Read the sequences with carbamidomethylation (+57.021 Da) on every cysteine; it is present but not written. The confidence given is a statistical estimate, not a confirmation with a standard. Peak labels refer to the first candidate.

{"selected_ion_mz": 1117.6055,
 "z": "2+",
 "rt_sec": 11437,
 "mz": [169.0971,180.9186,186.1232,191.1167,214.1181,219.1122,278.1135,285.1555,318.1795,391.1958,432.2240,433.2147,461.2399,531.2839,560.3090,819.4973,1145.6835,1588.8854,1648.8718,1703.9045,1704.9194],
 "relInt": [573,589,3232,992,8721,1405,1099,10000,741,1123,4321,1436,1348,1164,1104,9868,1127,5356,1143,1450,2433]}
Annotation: y7 at 819.50; y11 at 1145.68; y16 at 1588.89; y17 +D at 1703.90; b2 +NV at 214.12; b3 +A at 285.16; b4 +F at 432.22; b5 +V at 531.28; a2 at 186.12; PA internal at 169.10; AF-CO internal at 191.12; AF internal at 219.11; VAF internal at 318.18; PSYL internal at 461.24; PSYLV internal at 560.31; y17 isotope at 1704.92
Likeliest peptide: NVAFVDPASTSGGLVPSYLVLK
Match confidence: probable, 90%
Close rivals: none found
Calculated mass: 2233.1994 Da
Precursor mass error: -1.3 ppm
Intensity explained: 91%
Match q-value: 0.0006
Stretches of unproven order: N1-V2, P7-S11, G12-V15, P16-K22

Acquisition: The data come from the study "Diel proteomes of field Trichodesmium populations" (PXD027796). Field populations of the nitrogen-fixing cyanobacterium Trichodesmium were sampled over a diel cycle in the subtropical Atlantic to follow day-night oscillations of the proteome. Colonies were collected in biological triplicate at several time points, and the study asks how photosynthesis and nitrogen fixation can occur together during the day. Digestion was done with trypsin. The measurements were made on Q Exactive HF.